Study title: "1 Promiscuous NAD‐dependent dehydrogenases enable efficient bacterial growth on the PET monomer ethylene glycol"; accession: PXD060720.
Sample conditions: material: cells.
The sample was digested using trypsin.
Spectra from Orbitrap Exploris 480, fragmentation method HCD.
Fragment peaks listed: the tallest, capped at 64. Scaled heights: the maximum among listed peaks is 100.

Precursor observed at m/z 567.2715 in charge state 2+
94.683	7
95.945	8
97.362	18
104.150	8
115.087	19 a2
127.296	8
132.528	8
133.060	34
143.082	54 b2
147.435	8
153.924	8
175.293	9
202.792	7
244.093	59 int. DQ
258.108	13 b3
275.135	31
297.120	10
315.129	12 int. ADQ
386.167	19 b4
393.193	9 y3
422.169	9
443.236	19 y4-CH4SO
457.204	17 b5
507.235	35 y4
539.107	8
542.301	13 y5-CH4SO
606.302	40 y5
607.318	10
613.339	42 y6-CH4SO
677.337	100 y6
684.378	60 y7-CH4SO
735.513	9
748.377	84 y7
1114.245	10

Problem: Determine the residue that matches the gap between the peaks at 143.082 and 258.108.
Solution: The distance between the peaks is 115.026, which fits the residue mass of aspartate (D), 115.027.

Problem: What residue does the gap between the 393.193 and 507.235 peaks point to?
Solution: The gap comes to 114.042. The residue that fits is asparagine (N), residue mass 114.043.

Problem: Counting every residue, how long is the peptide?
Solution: 11 residues long.

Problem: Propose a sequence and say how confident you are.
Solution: {"AADQAAVNAM(+15.99)R": "secure"}

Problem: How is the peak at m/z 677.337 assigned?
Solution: For m/z 677.337, the assignment is y6: the last 6 residues (AVNAMR), charge 1+.